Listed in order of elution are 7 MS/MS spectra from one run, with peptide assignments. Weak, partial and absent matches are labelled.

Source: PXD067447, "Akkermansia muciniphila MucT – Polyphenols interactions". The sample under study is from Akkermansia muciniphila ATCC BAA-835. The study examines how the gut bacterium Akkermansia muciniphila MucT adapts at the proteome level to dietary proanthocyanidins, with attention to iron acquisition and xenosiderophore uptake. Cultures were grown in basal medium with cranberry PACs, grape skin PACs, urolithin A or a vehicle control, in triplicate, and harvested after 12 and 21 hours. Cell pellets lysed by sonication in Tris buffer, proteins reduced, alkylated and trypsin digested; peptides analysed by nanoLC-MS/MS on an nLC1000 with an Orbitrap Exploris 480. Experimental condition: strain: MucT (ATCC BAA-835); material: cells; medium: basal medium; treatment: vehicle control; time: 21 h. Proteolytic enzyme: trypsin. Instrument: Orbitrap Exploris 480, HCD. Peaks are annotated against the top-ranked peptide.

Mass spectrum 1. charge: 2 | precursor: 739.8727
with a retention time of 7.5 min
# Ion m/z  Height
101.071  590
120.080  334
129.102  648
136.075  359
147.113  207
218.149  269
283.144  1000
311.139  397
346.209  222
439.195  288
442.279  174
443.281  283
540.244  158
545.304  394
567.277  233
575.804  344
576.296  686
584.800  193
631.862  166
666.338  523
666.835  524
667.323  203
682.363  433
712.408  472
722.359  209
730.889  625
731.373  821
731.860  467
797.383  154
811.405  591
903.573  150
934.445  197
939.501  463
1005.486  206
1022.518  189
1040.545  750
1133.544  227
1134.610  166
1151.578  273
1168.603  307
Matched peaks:
101.07  imm(Q)
120.08  imm(F)
129.10  y1-18
136.08  imm(Y)
147.11  y1
218.15  y2
283.14  a2
311.14  b2
346.21  y3
439.20  b3
540.24  b4
545.30  y5
567.28  b9^2
575.80  y10-18^2
576.30  y10-17^2
584.80  y10^2
666.34  y11^2
666.84  y11^2 M+1
682.36  y6
797.38  b6
811.41  y7
934.45  b7
939.50  y8
1005.49  b8
1040.55  y9
1133.54  b9
1151.58  y10-17
1168.60  y10
Sequences that fit:
1. FYQTKEHAQQAK (99%)
PTMs: none
Monoisotopic mass: 1477.7314 Da
Precursor error: -0.4 ppm
Matched intensity: 74%
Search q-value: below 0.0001
Source protein: Glucan endo-1,3-beta-D-glucosidase (Amuc_0724, B2UQ26)

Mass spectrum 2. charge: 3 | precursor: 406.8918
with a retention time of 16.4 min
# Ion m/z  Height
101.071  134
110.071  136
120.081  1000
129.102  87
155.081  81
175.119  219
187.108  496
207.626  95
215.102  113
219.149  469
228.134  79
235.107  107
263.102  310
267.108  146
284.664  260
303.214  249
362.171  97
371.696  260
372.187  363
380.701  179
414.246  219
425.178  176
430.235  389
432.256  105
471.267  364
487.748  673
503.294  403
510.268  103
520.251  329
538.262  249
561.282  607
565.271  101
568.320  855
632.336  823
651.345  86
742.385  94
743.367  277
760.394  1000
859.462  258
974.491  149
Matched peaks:
110.07  imm(H)
175.12  y1
207.63  y4^2
267.11  b2
284.66  y6^2
414.25  y4
425.18  b4
432.26  y9-18^2
471.27  y5
510.27  a5
520.25  b5-18
538.26  b5
568.32  y6
651.35  b6
Sequences that fit:
1. HEASILPGPAAR (99%)
PTMs: none
Monoisotopic mass: 1217.6517 Da
Precursor error: +1.6 ppm
Matched intensity: 28%
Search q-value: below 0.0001
Source protein: MotA/TolQ/ExbB proton channel (Amuc_0287, B2UMS3)
Likely co-fragmented peptide: VFDVQEAEKR, charge 3, m/z 407.55; its peaks: y2 303.21, b3 362.17, y4 503.29, y5 632.34, y6 760.39, y7 859.46, y8 974.49

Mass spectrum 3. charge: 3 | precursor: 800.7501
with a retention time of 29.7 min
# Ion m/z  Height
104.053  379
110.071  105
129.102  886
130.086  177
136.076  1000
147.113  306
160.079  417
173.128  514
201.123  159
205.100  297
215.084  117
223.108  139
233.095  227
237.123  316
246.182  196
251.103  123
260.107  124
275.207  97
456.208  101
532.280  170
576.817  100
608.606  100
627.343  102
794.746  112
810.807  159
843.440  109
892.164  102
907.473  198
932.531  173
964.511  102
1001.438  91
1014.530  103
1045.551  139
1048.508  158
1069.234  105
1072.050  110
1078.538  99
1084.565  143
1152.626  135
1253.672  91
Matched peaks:
104.05  imm(M)
129.10  y1-18
130.09  y1-17
136.08  imm(Y)
147.11  y1
173.13  internal-VT-28
201.12  internal-VT
223.11  internal-YS-28
246.18  y2
251.10  internal-YS
456.21  b5-18
576.82  y11^2
627.34  y12^2
794.75  p-18^3
907.47  y17^2
932.53  y9
1014.53  y19^2
1048.51  b10
1072.05  y20^2
1152.63  y11
1253.67  y12
Sequences that fit:
1. SGIDTIKSMDVTGYSTKIAGEVK (90%)
PTMs: none
Monoisotopic mass: 2399.2254 Da
Precursor error: +1.3 ppm
Matched intensity: 64%
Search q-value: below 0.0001
Source protein: 3-oxoacyl-[acyl-carrier-protein] synthase 2 (Amuc_1327, B2UKM8)

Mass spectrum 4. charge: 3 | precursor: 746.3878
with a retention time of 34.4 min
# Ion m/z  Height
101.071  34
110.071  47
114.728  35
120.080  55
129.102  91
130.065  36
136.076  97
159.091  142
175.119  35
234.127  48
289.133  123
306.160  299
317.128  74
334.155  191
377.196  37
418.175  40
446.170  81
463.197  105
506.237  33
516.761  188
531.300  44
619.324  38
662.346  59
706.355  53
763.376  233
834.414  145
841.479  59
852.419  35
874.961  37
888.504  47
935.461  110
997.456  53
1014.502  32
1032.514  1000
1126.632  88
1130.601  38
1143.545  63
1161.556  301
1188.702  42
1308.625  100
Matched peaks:
101.07  imm(Q)
136.08  imm(Y)
175.12  y1
841.48  y7
Sequences that fit:
1. LITGVYAQSYGQDPLVEEVR (60%)
Likely co-fragmented peptide: RFVQMYGDVVLGVQKTPDEDHEPFETAIAAIKK, charge 5, m/z 747.19; its peaks: b4 531.30, b5 662.35, b8 997.46, y11 1188.70

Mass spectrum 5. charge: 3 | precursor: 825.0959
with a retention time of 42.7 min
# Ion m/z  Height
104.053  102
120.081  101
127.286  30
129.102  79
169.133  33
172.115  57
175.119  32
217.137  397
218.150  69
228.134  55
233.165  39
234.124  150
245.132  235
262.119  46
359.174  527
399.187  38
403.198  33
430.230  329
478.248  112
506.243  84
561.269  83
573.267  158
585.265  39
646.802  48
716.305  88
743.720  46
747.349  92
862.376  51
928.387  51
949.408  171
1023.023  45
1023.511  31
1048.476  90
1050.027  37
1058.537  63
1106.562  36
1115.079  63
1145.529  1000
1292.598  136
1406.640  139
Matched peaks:
104.05  imm(M)
120.08  imm(F)
175.12  y1
217.14  a2
245.13  b2
743.72  y19^3
1023.02  y17^2
1050.03  y18-17^2
1058.54  y18^2
1106.56  y19-17^2
1115.08  y19^2
Sequences that fit:
1. MIIASLSDSARYEMLNSLFRR (60%)
Likely co-fragmented peptide: MINFPVSDWMPDAK, charge 2, m/z 825.89; its peaks: y2 218.15, b3 359.17, y4 430.23, b4 506.24, y5 561.27, y6 747.35, y7 862.38, y8 949.41, y9 1048.48, y10 1145.53, y11 1292.60, y12 1406.64

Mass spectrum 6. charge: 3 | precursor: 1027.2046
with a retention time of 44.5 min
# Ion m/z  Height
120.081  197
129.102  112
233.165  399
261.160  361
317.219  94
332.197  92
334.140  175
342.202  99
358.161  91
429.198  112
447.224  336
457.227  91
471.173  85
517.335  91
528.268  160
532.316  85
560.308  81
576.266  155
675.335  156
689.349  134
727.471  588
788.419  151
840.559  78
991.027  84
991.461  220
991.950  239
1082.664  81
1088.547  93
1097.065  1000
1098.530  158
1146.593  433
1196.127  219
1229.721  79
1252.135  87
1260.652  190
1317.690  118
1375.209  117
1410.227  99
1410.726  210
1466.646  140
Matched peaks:
120.08  imm(F)
129.10  y1-18
233.17  a2
261.16  b2
317.22  y3
332.20  b3
334.14  internal-FAD
342.20  internal-LEV
358.16  internal-DLE
429.20  internal-ADLE
447.22  b4
457.23  internal-DLEV
471.17  internal-PDEE
517.34  y5
532.32  a5
560.31  b5
689.35  b6
727.47  y7
788.42  b7
840.56  y8
991.03  y17^2
1082.66  y10
1088.55  y19-17^2
1097.07  y19^2
1146.59  y20^2
1196.13  y21^2
1229.72  y11
1252.14  y22-17^2
1260.65  y22^2
1410.23  y25^2
1410.73  y25^2 M+1
Sequences that fit:
1. IFADLEVVPDEEYSDKFNQIPLSLAVK (99%)
PTMs: none
Monoisotopic mass: 3078.5801 Da
Precursor error: +3.8 ppm
Matched intensity: 80%
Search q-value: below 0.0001
Source protein: Transcription termination/antitermination protein NusA (nusA, B2UQQ4)

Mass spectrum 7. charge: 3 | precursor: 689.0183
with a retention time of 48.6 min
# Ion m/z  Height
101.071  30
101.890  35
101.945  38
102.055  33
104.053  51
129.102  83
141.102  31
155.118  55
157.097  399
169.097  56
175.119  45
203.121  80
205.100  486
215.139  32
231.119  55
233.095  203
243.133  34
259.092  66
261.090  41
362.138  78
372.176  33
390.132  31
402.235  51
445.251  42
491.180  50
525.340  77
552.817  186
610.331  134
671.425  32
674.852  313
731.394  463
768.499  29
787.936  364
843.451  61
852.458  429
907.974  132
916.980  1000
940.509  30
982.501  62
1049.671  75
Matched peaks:
101.07  imm(Q)
102.06  imm(E)
104.05  imm(M)
175.12  y1
205.10  a2
215.14  internal-EL-28
233.10  b2
243.13  internal-EL
259.09  internal-EE
261.09  internal-ME
362.14  b3
372.18  internal-EEL
390.13  internal-MEE
445.25  y4
491.18  b4
552.82  y9^2
610.33  y10^2
671.43  y6
674.85  y11^2
731.39  y12^2
787.94  y13^2
843.45  y14-18^2
852.46  y14^2
907.97  y15-18^2
916.98  y15^2
982.50  y16^2
Sequences that fit:
1. TMEELLEDYNRLIAQAR (99%)
PTMs: none
Monoisotopic mass: 2064.0310 Da
Precursor error: +1.0 ppm
Matched intensity: 80%
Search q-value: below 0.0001
Source protein: Dihydrolipoamide acetyltransferase component of pyruvate dehydrogenase complex (Amuc_0885, B2UQI3)